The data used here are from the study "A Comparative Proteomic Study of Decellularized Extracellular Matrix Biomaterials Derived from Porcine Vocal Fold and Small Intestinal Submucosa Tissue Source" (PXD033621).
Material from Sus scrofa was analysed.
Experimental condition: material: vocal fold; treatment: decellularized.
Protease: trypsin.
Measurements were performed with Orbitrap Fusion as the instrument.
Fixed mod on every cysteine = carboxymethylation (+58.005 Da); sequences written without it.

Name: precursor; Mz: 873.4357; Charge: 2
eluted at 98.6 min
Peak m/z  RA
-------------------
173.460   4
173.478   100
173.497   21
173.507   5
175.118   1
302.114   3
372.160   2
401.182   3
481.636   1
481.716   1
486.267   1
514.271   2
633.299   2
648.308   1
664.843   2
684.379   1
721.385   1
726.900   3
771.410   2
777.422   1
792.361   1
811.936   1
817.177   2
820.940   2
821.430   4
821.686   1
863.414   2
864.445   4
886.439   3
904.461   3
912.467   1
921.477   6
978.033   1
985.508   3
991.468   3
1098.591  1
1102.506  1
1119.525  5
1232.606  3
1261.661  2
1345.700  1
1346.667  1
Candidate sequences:
  WDVLIQQATQCLNR: confident, 99%
Mods: only the fixed ones; Elemental formula: C75H120N22O24S; Calculated mass: 1744.8567 Da; Precursor error: +0.1 ppm; Matched intensity: 15%; Cleavages seen: 8 of 13; Measured neutral mass: 1744.857 Da
Ion assignments: 175.118 is y1, 792.361 is y6, 863.414 is y7, 991.468 is y8, 1119.525 is y9, 1232.606 is y10, 1345.700 is y11, 302.114 is b2, 401.182 is b3, 514.271 is b4, 1102.506 is y9-NH3, 664.843 is y11-NH3²⁺, 864.445 is parent-H2O²⁺
Further peaks fit a co-eluting peptide: LPCIYLVDSGGANLPR, charge 2, m/z 873.45; its peaks: 372.160 is b3, 648.308 is b5, 684.379 is y7, 771.410 is y8, 886.439 is y9, 985.508 is y10, 1098.591 is y11, 1261.661 is y12